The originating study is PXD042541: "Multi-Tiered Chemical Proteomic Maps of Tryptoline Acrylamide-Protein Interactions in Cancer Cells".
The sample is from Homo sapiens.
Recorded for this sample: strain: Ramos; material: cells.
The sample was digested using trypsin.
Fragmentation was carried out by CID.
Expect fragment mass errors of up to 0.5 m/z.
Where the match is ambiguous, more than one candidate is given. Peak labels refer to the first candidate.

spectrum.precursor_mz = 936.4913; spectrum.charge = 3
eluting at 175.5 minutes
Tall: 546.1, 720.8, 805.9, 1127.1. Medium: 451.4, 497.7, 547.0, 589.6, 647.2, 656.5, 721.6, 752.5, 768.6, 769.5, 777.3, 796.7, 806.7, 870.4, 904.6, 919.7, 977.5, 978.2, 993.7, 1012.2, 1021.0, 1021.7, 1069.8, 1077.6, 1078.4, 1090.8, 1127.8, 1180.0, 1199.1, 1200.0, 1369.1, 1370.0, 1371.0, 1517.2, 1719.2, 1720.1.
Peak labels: y(1) at 451.4, y(4) at 752.5, y(7) at 993.7, y(7) 2+ at 497.7, y(8) at 1090.8, y(8) 2+ at 546.1, y(9) 2+ at 589.6, y(10) 2+ at 647.2, y(11) 2+ at 720.8, y(12) 2+ at 777.3, y(13) 2+ at 805.9, y(15) 2+ at 919.7, y(17) 2+ at 1021.0, b(7) at 768.6, b(10) at 1069.8, b(13) at 1369.1, y(13)-H2O 2+ at 796.7
Leading candidate: TDLLIVLSDVEGLFDSPPGSDDAK(+304.21) - confident, 99%
Molecular formula: C118[13C]7H200N26[15N]2O44; Calculated mass: 2806.4449 Da; Error: +2.6 ppm; Matched intensity: 53%